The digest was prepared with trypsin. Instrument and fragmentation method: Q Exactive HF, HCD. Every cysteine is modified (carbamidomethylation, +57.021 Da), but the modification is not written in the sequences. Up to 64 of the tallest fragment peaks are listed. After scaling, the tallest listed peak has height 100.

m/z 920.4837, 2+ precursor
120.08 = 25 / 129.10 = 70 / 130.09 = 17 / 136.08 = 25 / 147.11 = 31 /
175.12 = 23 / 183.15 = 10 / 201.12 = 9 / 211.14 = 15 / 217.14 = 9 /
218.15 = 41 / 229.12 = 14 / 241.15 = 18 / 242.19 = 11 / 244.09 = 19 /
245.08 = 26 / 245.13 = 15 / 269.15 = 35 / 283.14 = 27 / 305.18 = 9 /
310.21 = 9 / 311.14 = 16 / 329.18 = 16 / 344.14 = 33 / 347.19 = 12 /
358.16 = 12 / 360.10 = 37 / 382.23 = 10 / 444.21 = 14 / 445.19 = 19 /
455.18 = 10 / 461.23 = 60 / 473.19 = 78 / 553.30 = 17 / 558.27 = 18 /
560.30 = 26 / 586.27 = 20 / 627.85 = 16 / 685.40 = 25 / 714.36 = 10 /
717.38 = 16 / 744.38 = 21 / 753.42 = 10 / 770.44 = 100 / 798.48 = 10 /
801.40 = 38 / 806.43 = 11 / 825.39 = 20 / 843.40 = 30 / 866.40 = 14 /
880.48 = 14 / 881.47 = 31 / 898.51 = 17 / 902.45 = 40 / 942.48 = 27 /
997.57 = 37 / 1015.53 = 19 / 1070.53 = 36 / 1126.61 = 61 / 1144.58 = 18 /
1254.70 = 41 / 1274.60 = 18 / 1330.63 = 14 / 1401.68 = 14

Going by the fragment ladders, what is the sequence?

The precursor appears at m/z 920.4837 with charge 2+; its neutral mass is 1838.953 Da.

Reading from the C-terminal end, the y series starts at water plus a proton (19.018):
y1 147.11: +128.09 = K
y2 218.15: +71.04 = A
y3 347.19: +129.04 = E
y4 461.23: +114.04 = N
y5 560.30: +99.07 = V
y7 770.44: +210.14 = a gap, perhaps L/I + P
y9 997.57: +227.13 = a gap, perhaps A + R, or L/I + N, or Q + V
y10 1126.61: +129.04 = E
y11 1254.70: +128.09 = K
Gap between the last y ion and the whole peptide (MH+): 585.26 = a gap, not read here

Stepping through the b ions from the N-terminus, beginning from a proton (1.007):
b2 229.12: +228.11 = a gap, perhaps D + L/I, or E + V, or M + P
b3 344.14: +115.02 = D
b4 473.19: +129.05 = E
b5 586.27: +113.08 = L/I
b6 714.36: +128.09 = K
b7 843.40: +129.04 = E
b8 942.48: +99.08 = V
b9 1070.53: +128.05 = Q

What the steps support is <gap 228.11>DELKEVQ<gap 210.14>VNEAK; they leave the rest open. Mass does not tell L from I, so L stands for either.

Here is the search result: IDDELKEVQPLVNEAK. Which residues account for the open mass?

- ID: calculated 228.111, observed 228.11
- PL: calculated 210.137, observed 210.14
Peptide mass: 1838.963 Da (calculated).

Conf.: secure, 99%
Peak assignments: 129.10: y1-H2O, 130.09: y1-NH3, 147.11: y1, 183.15: PL-CO internal, 201.12: a2, 211.14: PL internal, 218.15: y2, 229.12: b2, 242.19: LK internal, 244.09: NE internal, 245.08: DE internal, 310.21: PLV internal, 329.18: y3-H2O, 344.14: b3, 347.19: y3, 358.16: DEL internal, 360.10: DDE internal, 444.21: y4-NH3, 445.19: a4, 455.18: b4-H2O, 461.23: y4, 473.19: b4, 553.30: PLVNE internal, 558.27: a5, 560.30: y5, 586.27: b5, 627.85: y11^2, 714.36: b6, 753.42: y7-NH3, 770.44: y7, 806.43: y14^2, 825.39: b7-H2O, 843.40: b7, 880.48: y8-H2O, 881.47: y8-NH3, 942.48: b8, 997.57: y9, 1070.53: b9, 1126.61: y10, 1254.70: y11
Another precursor seems to contribute: FYEAGEELTGPGAMAAAR, 2+, precursor 920.93. Ions: 175.12: y1, 311.14: b2, 744.38: y8, 801.40: y9, 902.45: y10, 1015.53: y11, 1144.58: y12, 1330.63: y14, 1401.68: y15